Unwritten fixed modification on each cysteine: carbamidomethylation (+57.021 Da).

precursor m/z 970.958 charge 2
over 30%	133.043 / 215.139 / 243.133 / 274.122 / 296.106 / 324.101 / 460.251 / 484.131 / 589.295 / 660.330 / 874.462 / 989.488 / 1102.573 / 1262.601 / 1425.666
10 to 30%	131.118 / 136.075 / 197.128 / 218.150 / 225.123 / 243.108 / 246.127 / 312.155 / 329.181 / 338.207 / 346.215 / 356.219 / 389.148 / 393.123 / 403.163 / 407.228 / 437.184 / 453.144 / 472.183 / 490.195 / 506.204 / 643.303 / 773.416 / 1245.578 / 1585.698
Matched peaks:
218.15,y2
460.25,y4
589.30,y5
660.33,y6
773.42,y7
874.46,y8
989.49,y9
1102.57,y10
1262.60,y11
1425.67,y12
1585.70,y13
243.13,b2
356.22,b3
329.18,y3-17
643.30,y6-17
1245.58,y11-17
225.12,b2-18
338.21,b3-18
215.14,a2
243.11,int NQ
246.13,int IC-28
274.12,int IC
296.11,int CY-28
324.10,int CY
389.15,int CLD
437.18,int ICY
484.13,int CYC
490.20,int CLDT
133.04,imm C(cam)
136.08,imm Y
Candidate peptides:
* ELICYCLDTIAENQAK (prob. 99%)
Modifications: only the fixed ones
Theoretical neutral mass: 1939.9019 Da
Bond coverage: 12 of 15
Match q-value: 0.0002
Precursor neutral mass: 1939.901 Da
Order not shown by the fragments: E1-L2, N13-Q14, A15-K16

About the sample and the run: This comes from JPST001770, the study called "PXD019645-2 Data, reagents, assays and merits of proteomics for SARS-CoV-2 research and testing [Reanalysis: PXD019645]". Proteins were subjected to digestion with trypsin. What were the spectra measured on? Orbitrap Fusion Lumos.